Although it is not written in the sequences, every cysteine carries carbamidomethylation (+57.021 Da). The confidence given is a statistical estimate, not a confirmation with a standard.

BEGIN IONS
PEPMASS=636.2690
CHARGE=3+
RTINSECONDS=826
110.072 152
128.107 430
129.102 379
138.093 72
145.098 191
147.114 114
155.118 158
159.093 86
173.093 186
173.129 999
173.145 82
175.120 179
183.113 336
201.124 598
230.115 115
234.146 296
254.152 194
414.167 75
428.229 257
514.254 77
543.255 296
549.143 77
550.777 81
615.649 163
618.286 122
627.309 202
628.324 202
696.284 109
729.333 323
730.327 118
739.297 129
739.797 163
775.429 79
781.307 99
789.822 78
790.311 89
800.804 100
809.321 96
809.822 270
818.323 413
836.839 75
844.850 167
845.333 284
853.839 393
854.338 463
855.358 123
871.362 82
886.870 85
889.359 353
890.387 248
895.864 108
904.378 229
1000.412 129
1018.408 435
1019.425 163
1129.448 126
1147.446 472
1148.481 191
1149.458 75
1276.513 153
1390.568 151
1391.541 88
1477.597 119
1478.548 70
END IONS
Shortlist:
#1 VTAGTSNEEECWN[Deamidated]GHSK (confidence 99%)
Modifications: deamidation on N13; Elemental formula: C77H115N23O32S; Monoisotopic mass: 1905.7799 Da; Precursor mass error: +2.8 ppm; Matched intensity: 71%; Source protein: Glypican-6 (Gpc6, Q9R087); Taxon: Mus musculus
Fragment annotation:
y1: 147.11
y2: 234.15
y4: 428.23
y5: 543.26
y6: 729.33
y7: 889.36
y8: 1018.41
y9: 1147.45
y10: 1276.51
y12^2: 739.30
y13^2: 789.82
y14^2: 818.32
y15^2: 853.84
y16^2: 904.38
b2: 201.12
y1-18: 129.10
y9-18: 1129.45
y13-17^2: 781.31
y14-18^2: 809.32
y14-17^2: 809.82
y15-18^2: 844.85
y15-17^2: 845.33
y16-17^2: 895.86
b2-18: 183.11
b3-18: 254.15
b9-18: 871.36
b10-18: 1000.41
a2: 173.13
int(TA-28): 145.10
int(TA): 173.09
int(TAG): 230.12
imm H: 110.07
imm W: 159.09
y12^2 iso1: 739.80
y15^2 iso1: 854.34

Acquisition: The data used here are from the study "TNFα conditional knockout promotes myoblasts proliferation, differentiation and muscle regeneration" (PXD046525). Species: Mus musculus. Recorded for this sample: material: primary myoblasts; genotype: floxed control (Tnf flox); time: 2 days differentiation; extract: cytoplasmic protein fraction. Digestion enzyme: trypsin. Instrument: Orbitrap Exploris 480 (fragmentation by HCD).